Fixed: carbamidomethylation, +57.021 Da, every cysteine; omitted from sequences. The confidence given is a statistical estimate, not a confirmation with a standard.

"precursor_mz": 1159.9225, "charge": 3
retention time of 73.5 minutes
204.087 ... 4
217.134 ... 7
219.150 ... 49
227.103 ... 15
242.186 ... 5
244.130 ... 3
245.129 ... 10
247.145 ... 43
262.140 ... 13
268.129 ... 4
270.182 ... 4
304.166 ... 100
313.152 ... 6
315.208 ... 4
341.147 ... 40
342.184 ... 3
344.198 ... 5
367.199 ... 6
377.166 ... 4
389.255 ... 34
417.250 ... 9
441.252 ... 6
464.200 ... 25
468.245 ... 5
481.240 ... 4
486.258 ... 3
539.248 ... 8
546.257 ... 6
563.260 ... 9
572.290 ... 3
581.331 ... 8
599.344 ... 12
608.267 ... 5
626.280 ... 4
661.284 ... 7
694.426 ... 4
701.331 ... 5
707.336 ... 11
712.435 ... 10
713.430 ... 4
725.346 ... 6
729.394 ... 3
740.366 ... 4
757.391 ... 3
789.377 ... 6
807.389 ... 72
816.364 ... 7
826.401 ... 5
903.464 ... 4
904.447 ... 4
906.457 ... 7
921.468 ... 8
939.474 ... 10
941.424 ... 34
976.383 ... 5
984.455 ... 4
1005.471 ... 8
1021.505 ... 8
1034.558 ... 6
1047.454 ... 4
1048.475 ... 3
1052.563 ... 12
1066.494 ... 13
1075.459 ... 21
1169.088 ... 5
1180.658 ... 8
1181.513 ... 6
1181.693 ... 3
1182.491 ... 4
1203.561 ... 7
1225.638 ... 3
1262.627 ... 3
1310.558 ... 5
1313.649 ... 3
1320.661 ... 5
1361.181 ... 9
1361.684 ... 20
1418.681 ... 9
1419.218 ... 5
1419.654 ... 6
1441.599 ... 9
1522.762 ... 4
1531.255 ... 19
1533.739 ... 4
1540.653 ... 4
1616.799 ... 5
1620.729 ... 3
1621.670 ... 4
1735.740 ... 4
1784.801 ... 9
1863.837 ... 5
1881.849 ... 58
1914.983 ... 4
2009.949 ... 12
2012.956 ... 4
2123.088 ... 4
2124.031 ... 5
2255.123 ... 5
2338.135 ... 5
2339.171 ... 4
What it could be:
  FVGLPENPTSVTLIKPPFVMEDCVPFVSDDK [99%]
Monoisotopic mass: 3476.7248 Da; Precursor error: +6.0 ppm; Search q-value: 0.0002; Measured neutral mass: 3476.746 Da; Order taken from the database: F1-V2, P5-N7, P8-V11, T12-I14, P17-F18, P25-F26, D30-K31
Assignments:
304.17 → b3
807.39 → y7
1881.85 → y16
219.15 → a2
247.15 → b2
341.15 → internal PEN
389.26 → a4
941.42 → y16^2
464.20 → y4
1361.68 → y24^2 M+1
1531.26 → y27^2
227.10 → internal PE
1066.49 → y9
262.14 → y2
2009.95 → y17
599.34 → internal PTSVTL
245.13 → internal PF
563.26 → y5
417.25 → b4
1441.60 → y12
1784.80 → y15
1361.18 → y24^2
1005.47 → y17^2
539.25 → internal PENPT
217.13 → internal PF-CO
906.46 → y8
661.28 → internal PFVSDD
441.25 → internal PPFV
789.38 → y7-H2O
546.26 → internal PFVSD
1181.51 → y10
313.15 → internal NPT
1310.56 → y11
344.20 → internal PFV
1169.09 → y20^2
701.33 → internal PPFVME
1863.84 → y16-H2O
242.19 → internal IK
270.18 → internal VGL
377.17 → y3
1540.65 → y13
626.28 → internal PENPTS
740.37 → b7-NH3
342.18 → internal PPF
486.26 → internal PTSVT
572.29 → internal PPFVM
757.39 → b7
729.39 → a7
1048.48 → y9-H2O
244.13 → y2-H2O

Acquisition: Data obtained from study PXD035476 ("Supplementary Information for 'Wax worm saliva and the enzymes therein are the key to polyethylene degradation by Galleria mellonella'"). Sample: Galleria mellonella. Sample conditions: material: saliva; time: larva; medium: beeswax. Digestion: trypsin. MS instrument: Q Exactive HF.